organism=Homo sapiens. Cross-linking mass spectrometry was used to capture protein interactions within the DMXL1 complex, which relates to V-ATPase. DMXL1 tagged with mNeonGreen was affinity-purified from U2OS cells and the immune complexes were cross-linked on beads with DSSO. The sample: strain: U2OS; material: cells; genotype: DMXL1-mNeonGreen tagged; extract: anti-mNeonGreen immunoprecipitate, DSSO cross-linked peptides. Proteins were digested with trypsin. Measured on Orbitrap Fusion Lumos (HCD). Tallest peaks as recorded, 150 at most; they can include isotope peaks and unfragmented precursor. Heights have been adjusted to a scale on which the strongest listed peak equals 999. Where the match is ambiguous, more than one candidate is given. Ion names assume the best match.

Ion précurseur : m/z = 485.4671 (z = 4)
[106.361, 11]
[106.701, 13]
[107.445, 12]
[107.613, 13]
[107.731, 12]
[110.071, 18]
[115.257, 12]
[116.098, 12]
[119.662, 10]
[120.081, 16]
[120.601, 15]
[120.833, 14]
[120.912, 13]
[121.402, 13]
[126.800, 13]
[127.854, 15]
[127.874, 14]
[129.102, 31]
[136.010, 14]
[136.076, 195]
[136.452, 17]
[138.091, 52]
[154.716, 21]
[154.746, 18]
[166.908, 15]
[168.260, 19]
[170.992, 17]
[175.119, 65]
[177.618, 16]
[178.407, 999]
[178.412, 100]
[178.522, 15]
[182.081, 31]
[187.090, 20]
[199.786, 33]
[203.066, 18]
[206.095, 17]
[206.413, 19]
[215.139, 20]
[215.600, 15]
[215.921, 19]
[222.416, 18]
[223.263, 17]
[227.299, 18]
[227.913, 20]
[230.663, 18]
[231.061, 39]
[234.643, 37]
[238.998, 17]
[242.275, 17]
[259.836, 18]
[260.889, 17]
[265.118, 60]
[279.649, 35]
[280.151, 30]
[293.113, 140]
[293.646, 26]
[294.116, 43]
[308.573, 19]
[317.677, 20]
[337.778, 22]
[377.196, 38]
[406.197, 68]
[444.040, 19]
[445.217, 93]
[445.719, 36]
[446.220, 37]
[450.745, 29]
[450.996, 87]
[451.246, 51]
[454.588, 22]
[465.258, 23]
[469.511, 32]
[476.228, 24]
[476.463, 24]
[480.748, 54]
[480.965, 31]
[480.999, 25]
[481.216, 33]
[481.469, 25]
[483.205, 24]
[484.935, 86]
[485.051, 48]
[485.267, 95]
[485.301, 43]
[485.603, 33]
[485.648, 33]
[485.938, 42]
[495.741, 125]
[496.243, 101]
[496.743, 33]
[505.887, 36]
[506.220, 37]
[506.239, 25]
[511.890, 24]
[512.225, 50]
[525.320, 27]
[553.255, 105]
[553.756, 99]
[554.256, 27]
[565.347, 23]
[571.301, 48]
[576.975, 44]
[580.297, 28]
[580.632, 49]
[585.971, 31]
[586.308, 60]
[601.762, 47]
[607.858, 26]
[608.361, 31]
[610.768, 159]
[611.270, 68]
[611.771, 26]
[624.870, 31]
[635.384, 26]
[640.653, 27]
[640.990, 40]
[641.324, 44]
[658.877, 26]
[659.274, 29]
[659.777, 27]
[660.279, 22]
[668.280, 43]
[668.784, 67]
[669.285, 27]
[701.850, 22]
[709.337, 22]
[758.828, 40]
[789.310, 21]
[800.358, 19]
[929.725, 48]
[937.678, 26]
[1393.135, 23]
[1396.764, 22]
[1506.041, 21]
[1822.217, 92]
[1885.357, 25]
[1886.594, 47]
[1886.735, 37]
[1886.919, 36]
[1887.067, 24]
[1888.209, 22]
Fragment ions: 175.119: y1+ +R; 234.643: y3++ +HR; 445.217: y6++ +YEE; 495.741: y7++ +T; 553.255: y8++ +D; 610.768: y9++ +D; 668.280: y10++ +D; 511.890: y12+++ +PT; 293.113: b2+ +YE; 406.197: b3+ +L; 580.297: y4-NH3+; 709.337: y5-NH3+; 601.762: y9-H2O++; 659.274: y10-H2O++; 265.118: a2+; 480.965: precursor-H2O++++; 110.071: Imm-H; 136.076: Imm-Y; 294.116: b2+ 13C; 445.719: y6++ 13C; 446.220: y6++ 13C2; 481.216: precursor-H2O++++ 13C; 481.469: precursor-H2O++++ 13C2; 496.243: y7++ 13C; 496.743: y7++ 13C2; 553.756: y8++ 13C; 554.256: y8++ 13C2; 611.270: y9++ 13C; 611.771: y9++ 13C2; 659.777: y10-H2O++ 13C; 660.279: y10-H2O++ 13C2; 668.784: y10++ 13C; 669.285: y10++ 13C2
Candidate sequences:
1. YELPTDDDTYEEHRR | 99%
Modified residues: none
Formula: C82H119N23O32
Organism: Homo sapiens
Neutral mass: 1937.839 Da